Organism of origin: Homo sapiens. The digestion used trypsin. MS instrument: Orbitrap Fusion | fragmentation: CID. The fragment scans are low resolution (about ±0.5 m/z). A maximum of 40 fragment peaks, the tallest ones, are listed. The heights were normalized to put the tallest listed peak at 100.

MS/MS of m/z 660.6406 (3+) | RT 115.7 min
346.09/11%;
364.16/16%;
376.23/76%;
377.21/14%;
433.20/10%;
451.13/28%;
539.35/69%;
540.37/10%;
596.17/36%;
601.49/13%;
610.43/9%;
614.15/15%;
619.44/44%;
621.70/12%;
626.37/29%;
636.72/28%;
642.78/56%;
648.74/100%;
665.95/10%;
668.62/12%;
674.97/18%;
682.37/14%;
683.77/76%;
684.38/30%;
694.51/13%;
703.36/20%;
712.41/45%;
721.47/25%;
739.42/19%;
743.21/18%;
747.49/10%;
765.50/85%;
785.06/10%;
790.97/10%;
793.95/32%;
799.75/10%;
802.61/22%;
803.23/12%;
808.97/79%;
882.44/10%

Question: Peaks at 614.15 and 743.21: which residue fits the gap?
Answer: The gap comes to 129.06. The residue that fits is glutamate (E), residue mass 129.04.

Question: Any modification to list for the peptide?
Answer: Yes, modified as follows: acetylation on the N-terminus and a TMT 6/10/11-plex tag on K14.

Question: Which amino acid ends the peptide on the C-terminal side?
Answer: Lysine (K).

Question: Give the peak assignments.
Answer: 765.50 [y10 2+] | 808.97 [y11 2+] | 683.77 [y9 2+] | 376.23 [y1] | 539.35 [y2] | 712.41 [b12-H2O 2+] | 619.44 [y8 2+] | 596.17 [b5-H2O] | 793.95 [b13-H2O 2+] | 626.37 [y3] | 451.13 [b4] | 721.47 [b12 2+] | 743.21 [b6] | 364.16 [b3] | 614.15 [b5] | 377.21 [y1 isotope] | 346.09 [b3-H2O] | 882.44 [y12 2+] | 540.37 [y2 isotope]

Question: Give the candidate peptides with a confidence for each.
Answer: [+42.0106]-SSFSYEPYYSTSYK[+229.1629], probability 0.99

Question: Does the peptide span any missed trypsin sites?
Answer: There are none.